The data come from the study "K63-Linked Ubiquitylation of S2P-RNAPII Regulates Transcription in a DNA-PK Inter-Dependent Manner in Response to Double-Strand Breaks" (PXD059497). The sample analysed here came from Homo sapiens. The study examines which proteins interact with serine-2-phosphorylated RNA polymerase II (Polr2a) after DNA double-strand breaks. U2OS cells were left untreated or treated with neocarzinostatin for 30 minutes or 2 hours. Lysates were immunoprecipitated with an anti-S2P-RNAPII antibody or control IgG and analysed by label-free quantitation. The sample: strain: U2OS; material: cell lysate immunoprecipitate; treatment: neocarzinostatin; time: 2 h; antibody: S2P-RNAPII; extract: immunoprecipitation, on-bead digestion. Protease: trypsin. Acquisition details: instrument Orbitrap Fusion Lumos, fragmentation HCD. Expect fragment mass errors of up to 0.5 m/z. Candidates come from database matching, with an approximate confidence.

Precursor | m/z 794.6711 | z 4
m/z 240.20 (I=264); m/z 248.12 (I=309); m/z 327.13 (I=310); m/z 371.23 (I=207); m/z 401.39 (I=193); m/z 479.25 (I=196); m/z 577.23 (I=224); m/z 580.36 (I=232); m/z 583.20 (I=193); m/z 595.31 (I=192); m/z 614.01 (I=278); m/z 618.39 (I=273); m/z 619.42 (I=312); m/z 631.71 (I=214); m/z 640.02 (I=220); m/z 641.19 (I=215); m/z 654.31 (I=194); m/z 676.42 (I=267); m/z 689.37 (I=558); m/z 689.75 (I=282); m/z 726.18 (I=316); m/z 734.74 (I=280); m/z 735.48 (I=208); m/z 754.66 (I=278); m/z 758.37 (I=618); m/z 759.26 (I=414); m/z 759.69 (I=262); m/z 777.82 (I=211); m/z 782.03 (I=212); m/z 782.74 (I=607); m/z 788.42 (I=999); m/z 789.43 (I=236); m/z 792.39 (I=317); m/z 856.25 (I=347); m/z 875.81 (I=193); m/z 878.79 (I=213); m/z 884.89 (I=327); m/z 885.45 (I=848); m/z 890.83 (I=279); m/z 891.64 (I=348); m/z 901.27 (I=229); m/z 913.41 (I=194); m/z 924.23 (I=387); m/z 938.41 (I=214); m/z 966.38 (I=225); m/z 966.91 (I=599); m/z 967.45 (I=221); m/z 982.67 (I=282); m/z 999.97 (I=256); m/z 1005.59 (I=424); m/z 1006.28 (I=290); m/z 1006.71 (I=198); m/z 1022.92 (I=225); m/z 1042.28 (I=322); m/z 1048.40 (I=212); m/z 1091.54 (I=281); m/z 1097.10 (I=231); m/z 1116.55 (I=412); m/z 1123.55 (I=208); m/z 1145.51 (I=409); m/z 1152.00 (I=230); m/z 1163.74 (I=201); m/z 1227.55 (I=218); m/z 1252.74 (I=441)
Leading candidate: ESRWAKPKELEDLEGYQNTIVAGSLITK
P(correct): 99%
Modifications: none
Formula: C141H227N37O46
Calculated monoisotopic mass: 3174.6561 Da
Bond coverage: 12 of 27
Source protein: Pre-mRNA-processing factor 40 homolog A (PRPF40A, O75400)
Protein positions: 206-233
Organism: Homo sapiens
Observed mass: 3174.655 Da
Peaks accounted for: 248.12 -> y2 | 618.39 -> y6 | 689.37 -> y7 | 735.48 -> b12(2+) | 758.37 -> b6 | 788.42 -> y8 | 789.43 -> y8 M+1 | 792.39 -> b13(2+) | 856.25 -> b14(2+) | 885.45 -> b15(2+) | 966.91 -> b16(2+) | 1097.10 -> y20(2+) | 1116.55 -> y11